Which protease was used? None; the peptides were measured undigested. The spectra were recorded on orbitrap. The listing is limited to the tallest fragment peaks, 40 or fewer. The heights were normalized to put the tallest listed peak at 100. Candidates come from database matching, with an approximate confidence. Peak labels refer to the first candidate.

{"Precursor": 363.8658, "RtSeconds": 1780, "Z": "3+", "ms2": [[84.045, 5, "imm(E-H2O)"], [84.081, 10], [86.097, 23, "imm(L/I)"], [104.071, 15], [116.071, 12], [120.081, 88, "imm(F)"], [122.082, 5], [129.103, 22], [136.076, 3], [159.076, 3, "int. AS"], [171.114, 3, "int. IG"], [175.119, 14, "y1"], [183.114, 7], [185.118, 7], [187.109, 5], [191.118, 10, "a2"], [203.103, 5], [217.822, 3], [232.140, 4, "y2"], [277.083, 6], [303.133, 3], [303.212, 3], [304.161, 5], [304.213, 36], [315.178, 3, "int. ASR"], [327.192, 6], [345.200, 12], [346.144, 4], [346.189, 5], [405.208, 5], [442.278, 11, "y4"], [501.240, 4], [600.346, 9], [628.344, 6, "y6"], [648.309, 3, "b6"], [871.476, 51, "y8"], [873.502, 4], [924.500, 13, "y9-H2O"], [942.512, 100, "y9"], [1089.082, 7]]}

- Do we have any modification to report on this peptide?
  Modifications to report: none.

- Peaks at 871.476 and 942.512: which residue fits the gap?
  The interval measures 71.036 and matches alanine (A), residue mass 71.037.

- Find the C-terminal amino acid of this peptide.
  The residue is arginine (R).

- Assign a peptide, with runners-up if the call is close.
  FASRGEPIGR
Match confidence: 98%

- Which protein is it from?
  Talin-2 (TLN2, Q9Y4G6), residues 791 to 800.